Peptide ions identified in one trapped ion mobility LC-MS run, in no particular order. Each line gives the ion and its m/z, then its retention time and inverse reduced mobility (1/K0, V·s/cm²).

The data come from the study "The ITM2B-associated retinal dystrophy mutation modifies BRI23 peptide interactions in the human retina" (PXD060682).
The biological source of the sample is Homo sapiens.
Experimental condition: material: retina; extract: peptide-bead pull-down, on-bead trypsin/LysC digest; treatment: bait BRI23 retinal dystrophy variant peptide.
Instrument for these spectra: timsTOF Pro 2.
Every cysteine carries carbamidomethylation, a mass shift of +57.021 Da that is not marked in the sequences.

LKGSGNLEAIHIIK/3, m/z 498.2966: 21.6 min, 1/K0 0.851
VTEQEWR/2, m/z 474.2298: 11.1 min, 1/K0 0.786
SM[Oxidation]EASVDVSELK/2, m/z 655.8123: 22.9 min, 1/K0 0.948
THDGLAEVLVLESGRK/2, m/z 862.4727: 31.0 min, 1/K0 1.181
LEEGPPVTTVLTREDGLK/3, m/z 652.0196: 30.1 min, 1/K0 0.911
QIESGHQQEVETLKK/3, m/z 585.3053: 8.6 min, 1/K0 0.848
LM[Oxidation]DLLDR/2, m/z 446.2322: 28.2 min, 1/K0 0.787
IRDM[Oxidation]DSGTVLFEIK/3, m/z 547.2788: 32.3 min, 1/K0 0.854
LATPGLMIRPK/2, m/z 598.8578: 22.9 min, 1/K0 0.971
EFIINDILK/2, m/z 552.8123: 39.0 min, 1/K0 0.881
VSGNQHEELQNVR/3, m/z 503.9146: 8.8 min, 1/K0 0.818
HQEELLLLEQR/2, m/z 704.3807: 27.9 min, 1/K0 1.004
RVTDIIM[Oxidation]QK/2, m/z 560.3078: 12.6 min, 1/K0 0.894
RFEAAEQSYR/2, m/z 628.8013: 9.7 min, 1/K0 0.928
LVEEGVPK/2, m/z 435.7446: 10.9 min, 1/K0 0.779
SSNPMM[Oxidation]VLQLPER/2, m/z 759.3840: 35.5 min, 1/K0 1.015
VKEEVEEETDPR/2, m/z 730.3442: 7.9 min, 1/K0 1.004
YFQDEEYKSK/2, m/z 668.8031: 10.1 min, 1/K0 0.983
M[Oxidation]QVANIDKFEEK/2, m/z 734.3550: 16.1 min, 1/K0 1.052
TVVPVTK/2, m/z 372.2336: 9.7 min, 1/K0 0.777
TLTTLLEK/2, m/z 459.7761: 24.5 min, 1/K0 0.811
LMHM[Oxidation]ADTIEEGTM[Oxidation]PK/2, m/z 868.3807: 23.6 min, 1/K0 1.095
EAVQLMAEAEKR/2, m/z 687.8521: 18.3 min, 1/K0 1.028
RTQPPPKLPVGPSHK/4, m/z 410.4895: 10.4 min, 1/K0 0.761
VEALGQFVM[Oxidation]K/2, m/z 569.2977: 30.3 min, 1/K0 0.903
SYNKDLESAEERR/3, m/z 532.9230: 9.9 min, 1/K0 0.829
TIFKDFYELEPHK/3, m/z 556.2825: 31.6 min, 1/K0 0.838
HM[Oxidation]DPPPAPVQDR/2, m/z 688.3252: 8.6 min, 1/K0 0.952
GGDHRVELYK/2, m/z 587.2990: 8.6 min, 1/K0 0.894
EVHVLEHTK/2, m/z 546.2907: 6.9 min, 1/K0 0.874
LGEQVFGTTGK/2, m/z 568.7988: 18.1 min, 1/K0 0.885
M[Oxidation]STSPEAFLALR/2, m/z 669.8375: 35.7 min, 1/K0 0.964
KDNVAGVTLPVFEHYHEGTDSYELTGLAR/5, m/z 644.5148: 34.5 min, 1/K0 0.937
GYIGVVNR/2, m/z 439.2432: 15.0 min, 1/K0 0.800
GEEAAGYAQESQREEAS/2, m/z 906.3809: 9.8 min, 1/K0 1.061
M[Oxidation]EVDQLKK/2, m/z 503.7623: 10.2 min, 1/K0 0.829
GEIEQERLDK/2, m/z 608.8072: 8.4 min, 1/K0 0.907
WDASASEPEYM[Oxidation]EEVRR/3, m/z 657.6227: 24.0 min, 1/K0 0.885
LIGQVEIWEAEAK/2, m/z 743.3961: 34.1 min, 1/K0 1.074
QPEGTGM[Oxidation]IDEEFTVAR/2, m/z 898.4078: 30.3 min, 1/K0 1.117
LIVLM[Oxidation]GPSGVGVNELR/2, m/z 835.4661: 37.8 min, 1/K0 1.070
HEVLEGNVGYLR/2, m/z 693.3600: 20.1 min, 1/K0 1.001
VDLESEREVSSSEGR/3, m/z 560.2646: 12.3 min, 1/K0 0.813
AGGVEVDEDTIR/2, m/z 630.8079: 15.7 min, 1/K0 0.926
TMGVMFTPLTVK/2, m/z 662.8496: 36.2 min, 1/K0 0.963
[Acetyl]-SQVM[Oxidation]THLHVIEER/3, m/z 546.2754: 23.5 min, 1/K0 0.868
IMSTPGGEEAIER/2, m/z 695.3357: 15.9 min, 1/K0 0.974
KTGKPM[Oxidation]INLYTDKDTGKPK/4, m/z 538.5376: 10.0 min, 1/K0 0.874
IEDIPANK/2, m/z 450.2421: 10.1 min, 1/K0 0.783
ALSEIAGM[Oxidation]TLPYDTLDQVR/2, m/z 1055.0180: 39.9 min, 1/K0 1.213
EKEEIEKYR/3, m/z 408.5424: 7.1 min, 1/K0 0.757
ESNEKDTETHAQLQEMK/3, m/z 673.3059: 9.1 min, 1/K0 0.926
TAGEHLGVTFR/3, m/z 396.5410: 17.1 min, 1/K0 0.754
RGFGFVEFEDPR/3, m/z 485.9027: 31.8 min, 1/K0 0.781
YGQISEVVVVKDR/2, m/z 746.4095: 20.7 min, 1/K0 1.067
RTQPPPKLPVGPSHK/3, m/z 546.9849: 10.4 min, 1/K0 0.873
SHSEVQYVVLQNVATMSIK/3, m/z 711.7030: 36.6 min, 1/K0 0.980
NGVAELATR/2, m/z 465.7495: 13.0 min, 1/K0 0.799
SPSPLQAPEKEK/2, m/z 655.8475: 7.6 min, 1/K0 0.968
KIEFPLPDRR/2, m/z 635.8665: 22.1 min, 1/K0 0.962
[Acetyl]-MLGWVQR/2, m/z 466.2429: 38.7 min, 1/K0 0.818